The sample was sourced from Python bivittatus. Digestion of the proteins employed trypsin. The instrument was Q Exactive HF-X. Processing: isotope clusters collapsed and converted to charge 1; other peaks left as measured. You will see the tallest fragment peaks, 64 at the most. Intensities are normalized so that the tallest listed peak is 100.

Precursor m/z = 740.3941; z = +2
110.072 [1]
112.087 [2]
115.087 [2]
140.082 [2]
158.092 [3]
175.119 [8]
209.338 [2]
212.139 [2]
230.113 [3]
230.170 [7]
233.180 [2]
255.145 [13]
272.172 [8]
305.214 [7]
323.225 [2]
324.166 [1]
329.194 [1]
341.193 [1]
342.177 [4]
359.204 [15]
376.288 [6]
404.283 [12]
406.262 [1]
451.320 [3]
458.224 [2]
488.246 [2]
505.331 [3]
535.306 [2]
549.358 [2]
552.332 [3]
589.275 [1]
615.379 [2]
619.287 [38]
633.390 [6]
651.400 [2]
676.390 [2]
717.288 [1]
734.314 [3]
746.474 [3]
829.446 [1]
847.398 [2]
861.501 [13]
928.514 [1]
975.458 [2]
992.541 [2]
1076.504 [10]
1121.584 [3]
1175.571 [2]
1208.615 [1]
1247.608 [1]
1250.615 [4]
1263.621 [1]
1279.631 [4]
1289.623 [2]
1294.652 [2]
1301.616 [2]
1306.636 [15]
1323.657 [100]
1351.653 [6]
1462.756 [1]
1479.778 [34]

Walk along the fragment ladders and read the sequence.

For precursor m/z 740.3941 and charge 2+: neutral mass 1478.774 Da.

y series read C-terminus first; origin at water plus a proton (19.018):
y1 175.119: +156.101 = R
y2 272.172: +97.053 = P
y3 359.204: +87.032 = S
y4 488.246: +129.042 = E
y5 619.287: +131.041 = M
y6 734.314: +115.027 = D
y7 847.398: +113.084 = L/I
y8 975.458: +128.060 = Q
y9 1076.504: +101.046 = T
Subtracting the last y ion from MH+: 403.28 = V with the terminal +304.21

Beginning at a proton (1.007), read the b ions from the N-terminus:
b1 404.283: +403.276 = V with the terminal +304.21
b2 505.331: +101.048 = T
b3 633.390: +128.059 = Q
b4 746.474: +113.084 = L/I
b5 861.501: +115.027 = D
b6 992.541: +131.040 = M
b7 1121.584: +129.043 = E
b8 1208.615: +87.031 = S
Step from the last b ion to MH+ less water: 253.16 = a gap, perhaps P + R

With a calculated mass of 1478.772 Da, [+304.2071]-VTQIDMESPR is the matched peptide. These steps cannot tell L from I.

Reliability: near certain, 99%
Peak assignments: 619.287 y5; 1479.778 prec; 359.204 y3; 861.501 b5; 255.145 y2-NH3; 404.283 b1; 1076.504 y9; 175.119 y1; 272.172 y2; 305.214 intact tag; 633.390 b3; 376.288 a1; 342.177 y3-NH3; 505.331 b2; 734.314 y6; 230.113 internal-TQ; 158.092 y1-NH3; 746.474 b4; 1121.584 b7; 615.379 b3-H2O; 847.398 y7; 458.224 internal-TQID; 112.087 R-NH3 immonium; 975.458 y8; 992.541 b6; 488.246 y4; 1208.615 b8; 341.193 y3-H2O; 717.288 y6-NH3